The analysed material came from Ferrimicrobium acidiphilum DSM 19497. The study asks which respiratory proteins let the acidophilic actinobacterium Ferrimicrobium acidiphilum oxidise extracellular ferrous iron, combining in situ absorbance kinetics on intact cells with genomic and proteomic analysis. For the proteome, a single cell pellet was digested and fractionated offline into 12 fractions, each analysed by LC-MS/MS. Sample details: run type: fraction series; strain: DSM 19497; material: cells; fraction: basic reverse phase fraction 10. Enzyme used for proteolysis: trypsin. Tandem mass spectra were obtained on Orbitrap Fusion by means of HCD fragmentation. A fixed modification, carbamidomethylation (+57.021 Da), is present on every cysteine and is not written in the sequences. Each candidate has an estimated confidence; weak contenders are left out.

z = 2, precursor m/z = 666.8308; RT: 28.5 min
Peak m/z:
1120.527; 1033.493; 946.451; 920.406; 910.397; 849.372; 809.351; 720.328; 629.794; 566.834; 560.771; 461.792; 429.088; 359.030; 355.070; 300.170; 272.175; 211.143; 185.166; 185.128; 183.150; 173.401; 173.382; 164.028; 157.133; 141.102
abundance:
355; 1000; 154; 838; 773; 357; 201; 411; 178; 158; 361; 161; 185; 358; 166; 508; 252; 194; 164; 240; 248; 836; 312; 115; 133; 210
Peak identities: {"720.328": "y6+", "849.372": "y7+", "920.406": "y8+", "1033.493": "y9+", "300.170": "b2+", "272.175": "a2+"}
Leading candidate: LWLAESTNQDR
Match confidence: 90%
Other contenders: -
Elemental formula: C57H89N17O20
Calculated mass: 1331.6470 Da
Precursor error: +0.1 ppm
Share of listed intensity explained: 38%
Bond coverage: 4 of 10
Protein: NAD-dependent malic enzyme (FEAC_09470, A0A0D8FVD9)
Precursor neutral mass: 1331.647 Da